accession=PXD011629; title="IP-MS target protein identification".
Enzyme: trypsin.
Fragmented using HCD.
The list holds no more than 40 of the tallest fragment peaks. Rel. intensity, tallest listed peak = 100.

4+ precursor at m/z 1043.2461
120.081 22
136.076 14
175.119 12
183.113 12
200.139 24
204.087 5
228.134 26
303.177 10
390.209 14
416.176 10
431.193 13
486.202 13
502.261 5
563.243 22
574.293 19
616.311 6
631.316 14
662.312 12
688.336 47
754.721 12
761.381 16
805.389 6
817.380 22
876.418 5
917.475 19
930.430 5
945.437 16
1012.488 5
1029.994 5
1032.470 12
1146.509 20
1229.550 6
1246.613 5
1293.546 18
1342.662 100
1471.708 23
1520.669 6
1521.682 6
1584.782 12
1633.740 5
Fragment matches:
  175.119 y1 +R
  303.177 y2 +Q
  390.209 y3 +S
  574.293 y5 +PS
  631.316 y6 +G
  688.336 y7 +G
  817.380 y8 +E
  945.437 y9 +Q
  1032.470 y10 +S
  1146.509 y11 +N
  1293.546 y12 +M(+15.99)
  1520.669 y14 +NI
  228.134 b2 +QV
  1029.994 b19++
  1229.550 y12-CH4SO
  431.193 b4-NH3
  805.389 b7-NH3
  876.418 b8-NH3
  200.139 a2
  120.081 immonium F
  136.076 immonium Y
  1521.682 y14 iso1
Hits:
1. QVYGLNFASKEEATTFSNAM(+15.99)LFALNIM(+15.99)NSQEGGPSSQR [90%]
Molecular formula: C179H277N49O62S2 | Calculated monoisotopic mass: 4168.9470 Da | Error: +2.0 ppm | Share of listed intensity explained: 54% | Bond coverage: 14 of 37 | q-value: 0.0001 | Protein match: Ena/VASP-like protein (EVL, Q9UI08) | Protein positions: 86-123 | Taxon: Homo sapiens | Precursor neutral mass: 4168.955 Da | Residues the ladder does not order: Q1-V2, Y3-A19, M20-L24, N25-I26, P34-S35